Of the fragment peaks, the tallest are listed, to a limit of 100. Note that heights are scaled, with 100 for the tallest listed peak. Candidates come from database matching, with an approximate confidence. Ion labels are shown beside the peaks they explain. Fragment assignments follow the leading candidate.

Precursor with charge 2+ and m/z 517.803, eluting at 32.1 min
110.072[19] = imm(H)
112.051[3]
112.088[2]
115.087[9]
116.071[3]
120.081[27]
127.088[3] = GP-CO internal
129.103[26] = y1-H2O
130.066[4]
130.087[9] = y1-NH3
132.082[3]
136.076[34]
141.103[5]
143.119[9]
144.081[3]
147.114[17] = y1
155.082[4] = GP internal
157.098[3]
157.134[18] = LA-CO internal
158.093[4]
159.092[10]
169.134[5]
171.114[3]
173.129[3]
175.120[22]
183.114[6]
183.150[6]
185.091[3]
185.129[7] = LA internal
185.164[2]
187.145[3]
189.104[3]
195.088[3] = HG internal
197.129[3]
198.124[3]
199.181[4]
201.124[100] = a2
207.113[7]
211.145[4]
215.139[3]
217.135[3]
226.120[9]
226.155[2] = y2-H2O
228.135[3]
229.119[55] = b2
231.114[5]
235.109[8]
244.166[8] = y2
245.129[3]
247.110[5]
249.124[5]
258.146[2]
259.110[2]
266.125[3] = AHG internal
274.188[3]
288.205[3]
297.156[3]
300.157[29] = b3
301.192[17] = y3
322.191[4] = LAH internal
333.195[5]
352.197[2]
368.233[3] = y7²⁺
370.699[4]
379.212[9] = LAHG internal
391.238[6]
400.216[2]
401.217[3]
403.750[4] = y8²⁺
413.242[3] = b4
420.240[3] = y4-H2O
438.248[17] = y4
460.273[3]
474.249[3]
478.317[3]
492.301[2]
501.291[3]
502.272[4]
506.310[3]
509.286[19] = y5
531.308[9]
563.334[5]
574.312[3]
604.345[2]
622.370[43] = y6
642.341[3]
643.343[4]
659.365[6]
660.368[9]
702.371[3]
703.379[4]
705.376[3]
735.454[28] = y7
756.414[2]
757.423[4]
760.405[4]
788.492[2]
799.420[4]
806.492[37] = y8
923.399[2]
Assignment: DLAILAHGPK, very strong, 99%
Chemical formula: C47H79N13O13
Intensity explained: 57%
Bonds covered: 8 of 9
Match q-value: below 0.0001
Observed mass: 1033.591 Da
Order not fixed by the main ion series: D1-L2

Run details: Protein cleavage by trypsin. Ion dissociation was performed by HCD.